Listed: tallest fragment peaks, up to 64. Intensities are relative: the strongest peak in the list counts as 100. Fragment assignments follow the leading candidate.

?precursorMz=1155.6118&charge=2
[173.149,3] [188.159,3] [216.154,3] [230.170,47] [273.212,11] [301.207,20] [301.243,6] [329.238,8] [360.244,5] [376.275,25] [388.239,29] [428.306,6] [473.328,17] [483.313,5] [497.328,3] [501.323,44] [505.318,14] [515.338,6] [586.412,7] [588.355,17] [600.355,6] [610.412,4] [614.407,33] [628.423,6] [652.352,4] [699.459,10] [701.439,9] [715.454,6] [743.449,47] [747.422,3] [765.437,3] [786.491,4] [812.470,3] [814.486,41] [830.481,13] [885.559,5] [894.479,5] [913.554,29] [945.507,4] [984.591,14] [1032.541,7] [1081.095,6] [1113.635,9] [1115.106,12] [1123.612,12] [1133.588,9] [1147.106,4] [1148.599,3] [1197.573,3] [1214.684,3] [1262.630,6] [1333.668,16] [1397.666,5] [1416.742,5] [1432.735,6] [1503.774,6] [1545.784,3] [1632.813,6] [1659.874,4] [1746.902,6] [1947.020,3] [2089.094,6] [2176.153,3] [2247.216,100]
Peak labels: 230.17 -> whole tag | 273.21 -> a1 | 301.21 -> b1 | 360.24 -> a2 | 376.28 -> y1 | 388.24 -> b2 | 473.33 -> a3 | 483.31 -> b3-18 | 501.32 -> b3 | 505.32 -> y2 | 586.41 -> a4 | 588.36 -> y3-64 | 614.41 -> b4 | 652.35 -> y3 | 701.44 -> y4-64 | 715.45 -> a5 | 743.45 -> b5 | 747.42 -> y4-18 | 765.44 -> y4 | 786.49 -> a6 | 814.49 -> b6 | 830.48 -> y5-64 | 885.56 -> a7 | 894.48 -> y5 | 913.55 -> b7 | 945.51 -> y6-64 | 984.59 -> b8 | 1032.54 -> y7-64 | 1113.64 -> b9 | 1123.61 -> precursor-64^2 | 1133.59 -> y8-64 | 1147.11 -> precursor-17^2 | 1214.68 -> b10 | 1262.63 -> y9-64 | 1333.67 -> y10-64 | 1397.67 -> y10 | 1416.74 -> b12 | 1432.74 -> y11-64 | 1503.77 -> y12-64 | 1545.78 -> b13 | 1632.81 -> y13-64
Leading candidate: [+229.1629]-ASLIEAVAETSDELM[+15.9949]EK[+229.1629]
Posterior probability: 99%
Mods: a TMT 6/10/11-plex tag on the N-terminus, oxidation on M15 and a TMT 6/10/11-plex tag on K17 | Calculated mass: 2309.2078 Da | Mass error: +0.5 ppm | Backbone bonds with an ion: 15 of 16 | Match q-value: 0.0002 | Precursor neutral mass: 2309.209 Da | Residues the ladder does not order: S11-D12

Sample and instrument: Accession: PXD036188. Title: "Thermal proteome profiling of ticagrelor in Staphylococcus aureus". Species: Staphylococcus aureus. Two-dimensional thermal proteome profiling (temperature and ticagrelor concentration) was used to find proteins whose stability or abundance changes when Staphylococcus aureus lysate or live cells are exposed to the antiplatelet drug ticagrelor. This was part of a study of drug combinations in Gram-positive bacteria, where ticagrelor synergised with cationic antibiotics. Recorded for this sample: tmt mix: ticagrelor doses and temperatures (2D thermal proteome profiling). The enzyme used for digestion was trypsin. Mass spectrometer used: Q Exactive.